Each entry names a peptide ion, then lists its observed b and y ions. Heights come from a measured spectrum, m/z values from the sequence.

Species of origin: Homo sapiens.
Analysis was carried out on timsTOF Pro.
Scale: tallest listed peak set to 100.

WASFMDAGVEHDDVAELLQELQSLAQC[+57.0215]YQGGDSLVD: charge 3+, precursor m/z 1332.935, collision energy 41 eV
	1122.499 / 100 b20 2+
	1057.978 / 95 b19 2+
	937.407 / 76 b17 2+
	662.299 / 62 y7
	953.421 / 57 y9
	790.358 / 53 y8
	1243.071 / 52 b22 2+
	1312.547 / 42 y12

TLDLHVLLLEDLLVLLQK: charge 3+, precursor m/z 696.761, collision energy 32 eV
	501.340 / 100 y4
	453.276 / 49 b8 2+
	600.408 / 49 y5
	580.309 / 47 b5
	388.255 / 41 y3
	631.853 / 40 b11 2+
	792.461 / 38 b7
	744.937 / 36 b13 2+
	509.818 / 35 b9 2+
	794.471 / 32 b14 2+
	941.603 / 30 y8
	679.377 / 30 b6
	905.545 / 21 b8
	713.492 / 21 y6
	330.166 / 20 b3
	1018.630 / 20 b9
	1070.646 / 4 y9

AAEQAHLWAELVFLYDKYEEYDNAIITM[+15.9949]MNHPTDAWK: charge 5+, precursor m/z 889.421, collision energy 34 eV
	610.807 / 100 b11 2+
	787.379 / 93 y13 2+
	730.837 / 80 y12 2+
	1319.674 / 78 b12
	623.771 / 75 y10 2+
	660.341 / 70 b12 2+
	907.442 / 66 b8
	937.432 / 66 y16 2+
	1139.563 / 62 b19 2+
	554.265 / 59 b10 2+
	519.256 / 59 y4
	733.875 / 56 b13 2+
	333.192 / 53 y2
	674.295 / 51 y11 2+
	790.417 / 49 b14 2+
	879.919 / 49 y15 2+
	978.479 / 45 b9
	489.743 / 44 b9 2+
	993.510 / 41 b17 2+
	721.363 / 41 b7
	1466.743 / 36 b13
	550.253 / 34 y9 2+
	1220.606 / 34 b11
	1347.582 / 33 y11
	1107.522 / 30 b10
	717.357 / 18 y6
	608.279 / 6 b6

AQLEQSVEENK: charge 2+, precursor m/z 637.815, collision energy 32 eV
	705.341 / 100 y6
	618.309 / 42 y5
	313.187 / 41 b3
	1075.527 / 38 y9
	442.230 / 33 b4
	833.400 / 33 y7
	570.288 / 33 b5
	261.156 / 33 y2
	962.443 / 21 y8
	519.241 / 15 y4
	657.320 / 14 b6
	390.198 / 11 y3

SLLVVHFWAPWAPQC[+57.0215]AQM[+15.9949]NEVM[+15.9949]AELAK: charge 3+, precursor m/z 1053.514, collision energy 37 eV
	683.821 / 100 y12 2+
	763.836 / 98 y13 2+
	531.314 / 84 y5
	1127.040 / 79 b19 2+
	460.277 / 74 y4
	777.417 / 72 y7
	876.392 / 72 y15 2+
	331.234 / 69 y3
	982.551 / 68 b8
	796.472 / 66 b7
	911.910 / 65 y16 2+
	668.864 / 60 b11 2+
	1088.995 / 55 y19 2+
	932.472 / 53 b16 2+
	512.344 / 50 b5
	1053.476 / 48 y18 2+
	996.501 / 48 b17 2+
	1053.588 / 47 b9
	678.349 / 46 y6
	906.460 / 35 y8
	648.302 / 33 y11 2+
	1407.757 / 27 b12
	1241.096 / 22 b21 2+

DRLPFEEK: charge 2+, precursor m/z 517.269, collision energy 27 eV
	385.219 / 100 b3
	629.341 / 84 b5
	758.383 / 81 b6
	276.155 / 50 y2
	887.426 / 45 b7
	649.319 / 39 y5

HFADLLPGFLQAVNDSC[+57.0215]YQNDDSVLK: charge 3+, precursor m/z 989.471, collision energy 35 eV
	697.367 / 100 b6
	499.758 / 71 b9 2+
	790.394 / 59 y7
	556.300 / 57 b10 2+
	779.328 / 57 y13 2+
	426.224 / 53 b8 2+
	705.382 / 51 b13 2+
	620.330 / 49 b11 2+
	621.277 / 47 y10 2+
	676.351 / 45 y6
	828.862 / 44 y14 2+
	863.433 / 44 b16 2+
	655.848 / 43 b12 2+
	1239.652 / 42 b11
	664.793 / 39 y11 2+
	561.324 / 38 y5
	1135.523 / 38 y20 2+
	359.265 / 37 y3
	446.297 / 37 y4
	819.917 / 36 b15 2+
	1443.606 / 35 y12
	762.404 / 35 b14 2+
	285.135 / 32 b2
	471.199 / 32 b4
	794.420 / 31 b7
	1146.031 / 31 b20 2+
	1310.689 / 31 b12
	984.952 / 30 y17 2+
	722.306 / 29 y12 2+
	998.509 / 28 b9
	397.713 / 27 b7 2+
	1024.980 / 27 b18 2+
	1111.594 / 26 b10
	584.283 / 25 b5
	260.197 / 25 y2
	918.453 / 24 y8
	1241.547 / 21 y10
	864.381 / 21 y15 2+
	1081.516 / 20 y9
	851.441 / 19 b8
	1557.649 / 19 y13
	1656.717 / 18 y14
	1328.579 / 17 y11
	928.410 / 16 y16 2+
	1089.010 / 14 b19 2+
	943.449 / 13 b17 2+
	1409.758 / 9 b13

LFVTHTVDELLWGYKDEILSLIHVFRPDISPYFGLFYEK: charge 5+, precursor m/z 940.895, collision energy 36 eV
	461.276 / 100 b4
	866.441 / 93 y14 2+
	939.975 / 81 y15 2+
	756.398 / 79 b13 2+
	578.306 / 78 b10 2+
	582.292 / 78 y9 2+
	521.764 / 77 b9 2+
	1293.696 / 77 b22 2+
	756.393 / 65 y6
	903.461 / 64 y7
	1171.123 / 62 y19 2+
	360.228 / 60 b3
	261.160 / 59 b2
	598.335 / 58 b5
	989.509 / 53 y16 2+
	1066.524 / 53 y8
	1058.039 / 49 y17 2+
	439.219 / 47 y3
	1214.639 / 46 y20 2+
	913.478 / 44 b8
	727.888 / 43 b12 2+
	586.287 / 42 y4
	1042.520 / 42 b9
	1114.581 / 42 y18 2+
	625.808 / 41 y10 2+
	699.371 / 31 y5
	1155.604 / 20 b10
	1163.577 / 8 y9